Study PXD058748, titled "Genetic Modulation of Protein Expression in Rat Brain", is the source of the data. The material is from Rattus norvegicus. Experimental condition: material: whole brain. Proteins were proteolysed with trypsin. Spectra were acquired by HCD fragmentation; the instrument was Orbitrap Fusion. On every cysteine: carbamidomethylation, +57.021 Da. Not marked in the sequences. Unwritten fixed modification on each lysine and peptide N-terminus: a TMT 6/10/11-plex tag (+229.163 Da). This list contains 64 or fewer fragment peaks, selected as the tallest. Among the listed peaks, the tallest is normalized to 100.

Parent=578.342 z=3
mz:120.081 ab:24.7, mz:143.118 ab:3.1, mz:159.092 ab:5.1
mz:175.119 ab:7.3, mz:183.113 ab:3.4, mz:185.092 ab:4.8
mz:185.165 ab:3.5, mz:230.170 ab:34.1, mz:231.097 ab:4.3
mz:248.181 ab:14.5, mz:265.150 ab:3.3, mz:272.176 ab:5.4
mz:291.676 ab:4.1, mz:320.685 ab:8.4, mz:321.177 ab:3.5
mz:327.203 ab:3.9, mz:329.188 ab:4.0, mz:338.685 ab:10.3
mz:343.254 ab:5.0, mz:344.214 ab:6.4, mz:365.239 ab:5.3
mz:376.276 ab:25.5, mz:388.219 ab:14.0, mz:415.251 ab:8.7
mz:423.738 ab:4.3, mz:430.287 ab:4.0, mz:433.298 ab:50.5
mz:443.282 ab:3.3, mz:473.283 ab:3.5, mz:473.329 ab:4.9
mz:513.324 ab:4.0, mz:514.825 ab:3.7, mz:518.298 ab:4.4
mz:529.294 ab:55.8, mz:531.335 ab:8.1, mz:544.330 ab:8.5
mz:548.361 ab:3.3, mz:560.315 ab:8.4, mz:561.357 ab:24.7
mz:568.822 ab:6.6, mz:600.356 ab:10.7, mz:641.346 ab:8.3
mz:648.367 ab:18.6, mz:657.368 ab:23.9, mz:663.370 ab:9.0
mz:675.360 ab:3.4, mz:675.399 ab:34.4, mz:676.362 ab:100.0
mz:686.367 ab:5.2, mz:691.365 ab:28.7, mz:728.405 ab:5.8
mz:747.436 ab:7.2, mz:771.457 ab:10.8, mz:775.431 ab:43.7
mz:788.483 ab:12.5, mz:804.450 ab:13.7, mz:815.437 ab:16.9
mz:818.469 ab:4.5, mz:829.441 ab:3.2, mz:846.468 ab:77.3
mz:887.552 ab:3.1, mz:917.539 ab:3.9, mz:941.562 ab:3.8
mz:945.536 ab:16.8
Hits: {"NANFVAVLNQGK": "confident"}
Mods: only the fixed ones
Monoisotopic mass: 1732.0037 Da
Explained intensity: 66%
Cleavages seen: 11 of 11
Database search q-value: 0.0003
Source protein: ATP-binding cassette sub-family B member 10, mitochondrial (Abcb10, Q5FVL8)
Location: 662-673
Peak labels:
b4	676.362
b6	846.468
b3	529.294
y2	433.298
b5	775.431
y4	675.399
tag ion	230.170
y1	376.276
immonium F	120.081
y3	561.357
a4	648.367
b7	945.536
y5	788.483
y5-NH3	771.457
b2	415.251
y3-NH3	544.330
a5	747.436
b1	344.214
a6	818.469
a7	917.539
internal VLN	327.203
y7-NH3	941.562
b6-NH3	829.441
y6	887.552